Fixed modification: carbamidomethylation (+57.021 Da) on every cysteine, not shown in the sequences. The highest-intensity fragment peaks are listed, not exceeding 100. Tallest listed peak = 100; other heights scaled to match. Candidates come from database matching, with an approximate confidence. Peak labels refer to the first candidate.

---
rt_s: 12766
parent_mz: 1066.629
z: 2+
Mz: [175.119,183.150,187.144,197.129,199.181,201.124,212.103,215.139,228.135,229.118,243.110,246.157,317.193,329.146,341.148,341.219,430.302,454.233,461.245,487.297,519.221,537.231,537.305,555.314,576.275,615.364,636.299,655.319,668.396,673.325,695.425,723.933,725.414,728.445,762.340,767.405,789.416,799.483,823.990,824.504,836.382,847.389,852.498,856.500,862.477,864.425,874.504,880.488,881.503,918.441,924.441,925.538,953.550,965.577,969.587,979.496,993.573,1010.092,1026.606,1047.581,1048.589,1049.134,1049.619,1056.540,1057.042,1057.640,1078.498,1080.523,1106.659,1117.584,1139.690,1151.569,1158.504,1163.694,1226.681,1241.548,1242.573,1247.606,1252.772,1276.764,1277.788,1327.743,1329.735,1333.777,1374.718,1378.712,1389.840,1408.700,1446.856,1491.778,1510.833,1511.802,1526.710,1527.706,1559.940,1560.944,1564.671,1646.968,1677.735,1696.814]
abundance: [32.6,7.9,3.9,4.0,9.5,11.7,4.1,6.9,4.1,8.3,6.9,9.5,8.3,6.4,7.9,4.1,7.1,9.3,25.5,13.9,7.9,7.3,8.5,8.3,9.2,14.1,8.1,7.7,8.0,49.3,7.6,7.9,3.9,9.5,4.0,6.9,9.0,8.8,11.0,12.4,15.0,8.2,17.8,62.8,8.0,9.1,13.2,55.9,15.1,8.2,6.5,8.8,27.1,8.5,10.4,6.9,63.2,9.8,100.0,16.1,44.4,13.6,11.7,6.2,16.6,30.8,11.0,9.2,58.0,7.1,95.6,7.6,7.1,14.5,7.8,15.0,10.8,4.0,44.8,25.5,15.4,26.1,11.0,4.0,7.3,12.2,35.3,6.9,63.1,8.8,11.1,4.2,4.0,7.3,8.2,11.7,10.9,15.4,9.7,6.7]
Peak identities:
1026.606  y11
1139.690  y12
993.573  b10
1446.856  y15
856.500  y9
1106.659  b11
880.488  b9
1252.772  y13
1389.840  y14
175.119  y1
1057.640  precursor-18^2
953.550  y20^2
1276.764  b13
852.498  a9
1646.968  y17
1163.694  b12
615.364  y6
487.297  y5
874.504  y18^2
1560.944  y16 isotope
201.124  internal-SL
823.990  y17^2
969.587  y10
1010.092  y21^2
728.445  y7
199.181  a2
246.157  y2
799.483  y8
965.577  a10
317.193  y3
555.314  b6-18
1559.940  y16
668.396  b7-18
862.477  b9-18
723.933  y15^2
695.425  y14^2
341.219  internal-IGIG
228.135  internal-GIG
1333.777  b14
725.414  b8-18
Best match: LLGTTSLGHIIGIGAIQGLAAR
Estimated confidence: 99%
PTMs: none; Calculated monoisotopic mass: 2131.2477 Da; Bonds covered: 19 of 21; Stretches of unproven order: G3-T4, G18-L19

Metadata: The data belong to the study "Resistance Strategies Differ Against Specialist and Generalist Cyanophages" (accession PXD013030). For digestion, trypsin was used. Acquired on Q Exactive with HCD.